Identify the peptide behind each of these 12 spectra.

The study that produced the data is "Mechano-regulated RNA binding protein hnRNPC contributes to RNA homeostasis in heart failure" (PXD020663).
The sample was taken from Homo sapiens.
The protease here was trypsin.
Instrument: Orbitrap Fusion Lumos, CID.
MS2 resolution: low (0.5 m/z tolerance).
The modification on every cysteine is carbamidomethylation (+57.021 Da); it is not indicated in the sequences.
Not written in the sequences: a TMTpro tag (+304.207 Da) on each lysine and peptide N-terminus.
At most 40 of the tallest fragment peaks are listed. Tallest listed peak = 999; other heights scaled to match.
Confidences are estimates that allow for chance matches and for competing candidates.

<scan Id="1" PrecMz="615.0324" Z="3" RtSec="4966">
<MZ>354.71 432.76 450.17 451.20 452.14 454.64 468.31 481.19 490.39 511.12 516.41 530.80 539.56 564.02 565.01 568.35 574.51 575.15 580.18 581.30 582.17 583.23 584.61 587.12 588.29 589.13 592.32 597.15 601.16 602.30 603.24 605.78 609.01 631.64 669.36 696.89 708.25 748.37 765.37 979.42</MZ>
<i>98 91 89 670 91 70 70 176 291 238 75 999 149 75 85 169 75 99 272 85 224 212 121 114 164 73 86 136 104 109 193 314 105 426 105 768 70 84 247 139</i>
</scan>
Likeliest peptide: LFEALTVGQEK (99%)
Fragment assignments: y1 (451.20) | y2 (580.18) | y3 (708.25) | y3²⁺ (354.71) | y5²⁺ (432.76) | y8²⁺ (575.15) | b6 (979.42) | b6²⁺ (490.39) | b8²⁺ (568.35) | b10²⁺ (696.89) | b6-H2O²⁺ (481.19) | b7-H2O²⁺ or y7-H2O²⁺ (530.80) | y7²⁺ or b7²⁺ (539.56) | y4 or b4 (765.37) | p-H2O³⁺ (609.01) | y1 M+1 (452.14) | y2 M+1 (581.30)

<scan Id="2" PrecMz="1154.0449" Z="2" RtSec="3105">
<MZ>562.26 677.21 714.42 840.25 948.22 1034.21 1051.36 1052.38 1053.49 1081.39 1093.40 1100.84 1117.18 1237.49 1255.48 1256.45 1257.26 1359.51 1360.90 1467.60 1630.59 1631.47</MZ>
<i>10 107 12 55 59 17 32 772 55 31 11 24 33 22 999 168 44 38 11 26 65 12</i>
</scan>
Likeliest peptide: GAEDYPDPPIPHSYSSDR (90%)
Fragment assignments: y8 (948.22) | y11 (1255.48) | y13 (1467.60) | y14 (1630.59) | b3 (562.26) | b4 (677.21) | b5 (840.25) | b7 (1052.38) | b10 (1359.51) | y11-H2O (1237.49) | b7 M+1 (1053.49) | y11 M+1 (1256.45) | y14 M+1 (1631.47)

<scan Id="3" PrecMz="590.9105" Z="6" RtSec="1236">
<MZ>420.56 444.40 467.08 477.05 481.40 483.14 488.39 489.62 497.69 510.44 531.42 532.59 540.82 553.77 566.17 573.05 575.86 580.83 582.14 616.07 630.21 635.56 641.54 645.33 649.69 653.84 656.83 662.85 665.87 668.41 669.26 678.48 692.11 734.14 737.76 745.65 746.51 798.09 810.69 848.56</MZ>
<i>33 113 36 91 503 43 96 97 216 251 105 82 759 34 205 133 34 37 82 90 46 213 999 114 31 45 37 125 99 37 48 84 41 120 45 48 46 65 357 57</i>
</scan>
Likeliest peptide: CSCHGHSEACEPETGACQGCQHHTEGPR (90%)
Fragment assignments: y8²⁺ (481.40) | y11²⁺ (653.84) | y14²⁺ (798.09) | y15²⁺ (848.56) | y17³⁺ (641.54) | b9²⁺ (665.87) | b11²⁺ (810.69) | y15³⁺ or b7²⁺ (566.17)

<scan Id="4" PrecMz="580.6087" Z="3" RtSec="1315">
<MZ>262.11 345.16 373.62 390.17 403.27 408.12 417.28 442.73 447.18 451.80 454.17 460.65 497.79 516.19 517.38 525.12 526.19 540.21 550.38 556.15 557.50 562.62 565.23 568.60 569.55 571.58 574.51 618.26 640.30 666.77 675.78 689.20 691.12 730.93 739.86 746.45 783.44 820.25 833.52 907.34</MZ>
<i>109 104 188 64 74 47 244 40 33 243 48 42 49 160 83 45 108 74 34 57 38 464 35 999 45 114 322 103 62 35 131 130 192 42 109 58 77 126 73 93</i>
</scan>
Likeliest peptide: AAGGGAGSSEDDAQSR (99%)
Fragment assignments: y2 (262.11) | y3 (390.17) | y6 (691.12) | y7 (820.25) | y8 (907.34) | y8²⁺ (454.17) | y9²⁺ (497.79) | y10²⁺ (526.19) | b2 (447.18) | b5 (618.26) | b6 (689.20) | b6²⁺ (345.16) | b7 (746.45) | b7²⁺ (373.62) | b8 (833.52) | b8²⁺ (417.28) | b9²⁺ (460.65) | b10²⁺ (525.12) | b12²⁺ (640.30) | b13²⁺ (675.78) | b14²⁺ (739.86) | b15²⁺ (783.44) | b8-H2O²⁺ (408.12) | b9-H2O²⁺ (451.80) | b10-H2O²⁺ (516.19) | b13-H2O²⁺ (666.77) | b14-H2O²⁺ (730.93) | p-H2O³⁺ (574.51)

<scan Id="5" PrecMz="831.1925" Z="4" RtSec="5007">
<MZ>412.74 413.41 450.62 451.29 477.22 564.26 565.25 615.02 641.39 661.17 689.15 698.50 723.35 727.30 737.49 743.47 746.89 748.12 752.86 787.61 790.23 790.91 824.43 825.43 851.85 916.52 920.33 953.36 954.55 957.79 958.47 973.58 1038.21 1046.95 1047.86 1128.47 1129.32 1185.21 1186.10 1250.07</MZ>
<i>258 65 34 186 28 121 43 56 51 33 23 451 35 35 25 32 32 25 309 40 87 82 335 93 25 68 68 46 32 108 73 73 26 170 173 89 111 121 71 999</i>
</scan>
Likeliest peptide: EQWTKYEEENFYLEPYLK (99%)
Fragment assignments: y1 (451.29) | y2 (564.26) | y3 (727.30) | y4 (824.43) | y4²⁺ (412.74) | y5 (953.36) | y5²⁺ (477.22) | b5²⁺ (641.39) | b7²⁺ (787.61) | b8²⁺ (851.85) | b9²⁺ (916.52) | b10²⁺ (973.58) | b11²⁺ (1046.95) | b12²⁺ (1128.47) | b13²⁺ (1185.21) | b14²⁺ (1250.07) | y2 M+1 (565.25) | y4 M+1 (825.43) | y5 M+1 (954.55)

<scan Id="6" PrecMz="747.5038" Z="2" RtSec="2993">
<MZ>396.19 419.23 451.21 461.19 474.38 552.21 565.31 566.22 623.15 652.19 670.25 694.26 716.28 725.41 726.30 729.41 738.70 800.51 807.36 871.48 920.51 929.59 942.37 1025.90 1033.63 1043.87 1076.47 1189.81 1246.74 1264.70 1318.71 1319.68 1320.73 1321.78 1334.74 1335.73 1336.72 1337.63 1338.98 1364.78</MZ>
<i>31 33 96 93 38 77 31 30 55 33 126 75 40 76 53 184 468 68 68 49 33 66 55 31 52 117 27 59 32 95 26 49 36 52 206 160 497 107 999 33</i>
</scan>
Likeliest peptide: RLIIAATK (99%)
Fragment assignments: y1 (451.21) | y2 (552.21) | y3 (623.15) | y4 (694.26) | y5 (807.36) | y6 (920.51) | y7 (1033.63) | b1 (461.19) | b4 (800.51) | b5 (871.48) | b6 (942.37) | b7 (1043.87) | b3-NH3 (670.25) | p-H2O²⁺ (738.70)

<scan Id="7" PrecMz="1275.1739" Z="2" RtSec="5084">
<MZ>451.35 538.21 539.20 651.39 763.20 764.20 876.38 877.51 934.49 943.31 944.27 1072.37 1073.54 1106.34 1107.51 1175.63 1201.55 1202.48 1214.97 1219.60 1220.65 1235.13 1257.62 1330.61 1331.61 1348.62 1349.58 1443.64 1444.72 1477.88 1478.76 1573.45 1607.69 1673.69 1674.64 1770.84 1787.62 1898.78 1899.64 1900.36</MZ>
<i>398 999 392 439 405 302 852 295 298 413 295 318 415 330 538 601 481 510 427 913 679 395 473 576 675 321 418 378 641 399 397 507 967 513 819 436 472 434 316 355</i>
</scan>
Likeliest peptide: EVTEITEIEEEYEISK (99%)
Fragment assignments: y1 (451.35) | y2 (538.21) | y3 (651.39) | y5 (943.31) | y6 (1072.37) | y7 (1201.55) | y8 (1330.61) | y9 (1443.64) | y11 (1673.69) | b4 (763.20) | b5 (876.38) | b7 (1106.34) | b8 (1219.60) | b9 (1348.62) | b13 (1898.78) | y2 M+1 (539.20) | b5 M+1 (877.51) | y5 M+1 (944.27) | b8 M+1 (1220.65) | b13 M+1 (1899.64)

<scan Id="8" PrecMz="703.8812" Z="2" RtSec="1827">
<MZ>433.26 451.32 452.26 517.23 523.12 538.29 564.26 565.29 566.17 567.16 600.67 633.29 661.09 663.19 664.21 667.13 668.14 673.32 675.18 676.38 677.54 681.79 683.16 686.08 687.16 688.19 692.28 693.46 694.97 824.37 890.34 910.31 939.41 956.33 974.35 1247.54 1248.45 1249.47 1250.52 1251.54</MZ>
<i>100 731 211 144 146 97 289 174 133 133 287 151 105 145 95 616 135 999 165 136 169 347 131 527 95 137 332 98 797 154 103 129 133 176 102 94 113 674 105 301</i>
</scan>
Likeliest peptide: QAEQEATVAR (90%)
Fragment assignments: y5 (517.23) | y9 (974.35) | b1 (433.26) | b3 (633.29) | b5 (890.34) | p-H2O²⁺ (694.97)

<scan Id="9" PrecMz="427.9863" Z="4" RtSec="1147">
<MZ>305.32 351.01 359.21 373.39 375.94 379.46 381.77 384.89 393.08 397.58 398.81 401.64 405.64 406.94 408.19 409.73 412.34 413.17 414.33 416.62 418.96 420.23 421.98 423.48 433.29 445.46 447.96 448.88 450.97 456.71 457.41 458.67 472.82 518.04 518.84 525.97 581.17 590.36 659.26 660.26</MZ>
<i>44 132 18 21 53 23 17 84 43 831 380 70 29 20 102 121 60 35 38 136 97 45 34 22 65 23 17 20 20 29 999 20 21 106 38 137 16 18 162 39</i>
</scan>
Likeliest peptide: AGPEHPAMVRPSR (99%)
Fragment assignments: y8²⁺ (457.41) | y9²⁺ (525.97) | y9³⁺ (351.01) | b2 (433.29) | b4 (659.26) | b4 M+1 (660.26)

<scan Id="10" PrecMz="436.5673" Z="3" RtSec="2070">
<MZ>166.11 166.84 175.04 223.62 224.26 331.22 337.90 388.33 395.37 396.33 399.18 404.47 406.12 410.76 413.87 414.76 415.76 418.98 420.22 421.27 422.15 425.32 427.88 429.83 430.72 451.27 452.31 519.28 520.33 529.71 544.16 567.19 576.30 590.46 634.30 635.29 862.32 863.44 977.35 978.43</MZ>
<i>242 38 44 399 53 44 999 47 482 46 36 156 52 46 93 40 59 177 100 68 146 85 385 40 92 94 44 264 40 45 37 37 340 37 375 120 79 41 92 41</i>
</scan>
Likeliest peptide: VDDIDDRR (98%)
Fragment assignments: y1 (175.04) | y2 (331.22) | y2²⁺ (166.11) | y3²⁺ (223.62) | y5²⁺ (337.90) | y6²⁺ (395.37) | b1 (404.47) | b2 (519.28) | b3 (634.30) | b5 (862.32) | b6 (977.35) | b7²⁺ (567.19) | p-H2O³⁺ (430.72) | b2 M+1 (520.33) | b3 M+1 (635.29) | b5 M+1 (863.44) | b6 M+1 (978.43)

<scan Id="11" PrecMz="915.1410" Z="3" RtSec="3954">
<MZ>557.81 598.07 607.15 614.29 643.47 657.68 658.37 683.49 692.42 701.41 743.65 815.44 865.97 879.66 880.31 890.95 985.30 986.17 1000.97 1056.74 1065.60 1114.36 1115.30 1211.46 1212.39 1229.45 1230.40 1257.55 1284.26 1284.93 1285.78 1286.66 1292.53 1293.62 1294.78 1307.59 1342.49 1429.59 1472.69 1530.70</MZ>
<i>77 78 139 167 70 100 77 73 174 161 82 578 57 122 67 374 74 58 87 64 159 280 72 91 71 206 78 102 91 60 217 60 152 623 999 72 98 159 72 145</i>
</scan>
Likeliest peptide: KEFTVTSLDENQEYEFR (99%)
Fragment assignments: y4 (614.29) | y7 (985.30) | y8 (1114.36) | y9 (1229.45) | y10 (1342.49) | y11 (1429.59) | y12 (1530.70) | y14²⁺ (865.97) | b6²⁺ (657.68) | b7²⁺ (701.41) | b10²⁺ (880.31) | b12²⁺ (1000.97) | b13²⁺ (1065.60) | b16²⁺ (1284.93) | b13-H2O²⁺ (1056.74) | b5²⁺ or y9-NH3²⁺ (607.15) | y13²⁺ or b9²⁺ (815.44) | b15²⁺ or y9-H2O (1211.46) | y7 M+1 (986.17) | y8 M+1 (1115.30) | y9 M+1 (1230.40)

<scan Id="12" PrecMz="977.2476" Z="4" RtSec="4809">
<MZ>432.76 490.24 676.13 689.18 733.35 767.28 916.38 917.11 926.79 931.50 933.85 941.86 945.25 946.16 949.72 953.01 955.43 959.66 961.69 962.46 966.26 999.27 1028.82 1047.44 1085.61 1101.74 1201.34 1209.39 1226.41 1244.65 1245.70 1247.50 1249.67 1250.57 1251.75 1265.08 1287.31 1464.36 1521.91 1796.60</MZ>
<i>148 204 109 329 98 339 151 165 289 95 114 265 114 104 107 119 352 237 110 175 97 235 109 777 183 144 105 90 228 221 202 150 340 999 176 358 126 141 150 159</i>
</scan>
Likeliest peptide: AIYDIERPDLITYEPFYTSGYDDKQER (90%)
Fragment assignments: y4²⁺ (432.76) | y5²⁺ (490.24) | y13²⁺ (955.43) | y15²⁺ (1101.74) | y18²⁺ (1265.08) | y24³⁺ (1085.61) | b4 (767.28) | b9²⁺ (689.18) | b14²⁺ (999.27) | b22²⁺ (1464.36) | b23²⁺ (1521.91) | y5-NH3 (962.46) | b15²⁺ or y23³⁺ (1047.44)